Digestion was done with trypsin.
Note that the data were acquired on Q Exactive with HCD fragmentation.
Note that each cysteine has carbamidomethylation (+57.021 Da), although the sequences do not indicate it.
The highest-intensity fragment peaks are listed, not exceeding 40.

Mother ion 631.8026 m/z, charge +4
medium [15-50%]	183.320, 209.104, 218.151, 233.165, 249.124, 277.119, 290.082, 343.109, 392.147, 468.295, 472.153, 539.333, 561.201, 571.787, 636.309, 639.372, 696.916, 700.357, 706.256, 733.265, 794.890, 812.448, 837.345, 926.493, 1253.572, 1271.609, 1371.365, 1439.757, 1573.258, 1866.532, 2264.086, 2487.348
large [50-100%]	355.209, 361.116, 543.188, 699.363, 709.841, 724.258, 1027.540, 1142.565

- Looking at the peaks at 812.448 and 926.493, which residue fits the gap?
  For a gap of 114.045, the match is asparagine (N), with residue mass 114.043.

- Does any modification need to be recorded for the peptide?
  No, none to report.

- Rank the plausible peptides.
  EACEAYLVGLFEDTNLCAIHAK
Confidence: confident

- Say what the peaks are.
  209.10 HA internal; 218.15 y2; 249.12 FE-CO internal; 277.12 FE internal; 290.08 CE internal; 343.11 b3-H2O; 355.21 y3; 361.12 b3; 392.15 FED internal; 468.30 y4; 472.15 b4-H2O; 539.33 y5; 543.19 b5-H2O; 561.20 b5; 571.79 y10++; 636.31 y11++; 699.36 y6; 706.26 b6-H2O; 709.84 y12++; 724.26 b6; 794.89 y14++; 812.45 y7; 837.35 b7; 926.49 y8; 1027.54 y9; 1142.57 y10; 1271.61 y11

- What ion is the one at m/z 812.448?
  The peak at m/z 812.448 is assigned to y7, which represents the last 7 residues (LCAIHAK), charge 1+.

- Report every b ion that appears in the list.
  b3, b5, b6 and b7.

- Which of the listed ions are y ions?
  y2, y3, y4, y5, y6, y7, y8, y9, y10, y11, y12 and y14.

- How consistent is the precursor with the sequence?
  Referenced to the computed m/z of 631.8016, the error is +1.5 ppm.